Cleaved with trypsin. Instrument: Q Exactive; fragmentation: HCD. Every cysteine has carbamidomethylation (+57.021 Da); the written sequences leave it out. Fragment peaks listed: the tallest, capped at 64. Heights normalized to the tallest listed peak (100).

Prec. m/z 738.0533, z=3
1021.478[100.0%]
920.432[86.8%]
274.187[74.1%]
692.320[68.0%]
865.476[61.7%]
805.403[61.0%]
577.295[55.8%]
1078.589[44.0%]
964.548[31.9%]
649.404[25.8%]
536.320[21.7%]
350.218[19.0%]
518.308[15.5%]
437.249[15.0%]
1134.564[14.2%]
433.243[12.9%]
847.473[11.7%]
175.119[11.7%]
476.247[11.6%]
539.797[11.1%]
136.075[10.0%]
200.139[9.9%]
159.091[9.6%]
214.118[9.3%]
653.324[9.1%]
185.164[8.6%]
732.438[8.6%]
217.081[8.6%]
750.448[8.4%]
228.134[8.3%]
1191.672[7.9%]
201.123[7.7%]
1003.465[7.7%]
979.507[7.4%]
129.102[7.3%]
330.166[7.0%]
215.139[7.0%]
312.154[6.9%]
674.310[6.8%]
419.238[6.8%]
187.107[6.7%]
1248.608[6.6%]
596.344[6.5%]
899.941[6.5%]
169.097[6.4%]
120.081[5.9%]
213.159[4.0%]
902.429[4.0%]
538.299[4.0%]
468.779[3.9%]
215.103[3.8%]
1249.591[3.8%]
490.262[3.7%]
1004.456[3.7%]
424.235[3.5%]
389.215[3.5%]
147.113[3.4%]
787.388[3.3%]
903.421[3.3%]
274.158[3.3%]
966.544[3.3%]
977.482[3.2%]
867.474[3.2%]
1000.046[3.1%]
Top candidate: VLHSVLTDVNLTDLDTSDVR
Match confidence: 99%
Other possibilities: none found
Elemental formula: C94H158N26O35
Theoretical neutral mass: 2211.1383 Da
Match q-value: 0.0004
Neutral mass: 2211.138 Da
Order not fixed by the main ion series: V1-L2
Explained peaks: {"y_9": 1021.478, "y_8": 920.432, "y_2": 274.187, "y_6": 692.320, "b_8": 865.476, "y_7": 805.403, "y_5": 577.295, "b_10": 1078.589, "b_9": 964.548, "b_6": 649.404, "b_5": 536.320, "b_3": 350.218, "b_5-18": 518.308, "b_4": 437.249, "y_10": 1134.564, "b_8^2+": 433.243, "b_8-18": 847.473, "y_1": 175.119, "y_4": 476.247, "b_10^2+": 539.797, "int NL-28": 200.139, "int VN": 214.118, "a_2": 185.164, "b_7-18": 732.438, "int TD": 217.081, "b_7": 750.448, "int NL": 228.134, "b_11": 1191.672, "y_9-18": 1003.465, "int LTD": 330.166, "int LT": 215.139, "int LTD-18": 312.154, "y_6-18": 674.310, "b_4-18": 419.238, "int SV": 187.107, "y_11": 1248.608, "b_11^2+": 596.344, "int SV-18": 169.097, "b_2": 213.159, "y_8-18": 902.429, "int DV": 215.103, "y_9-17": 1004.456, "b_8-18^2+": 424.235, "y_3": 389.215, "y_7-18": 787.388}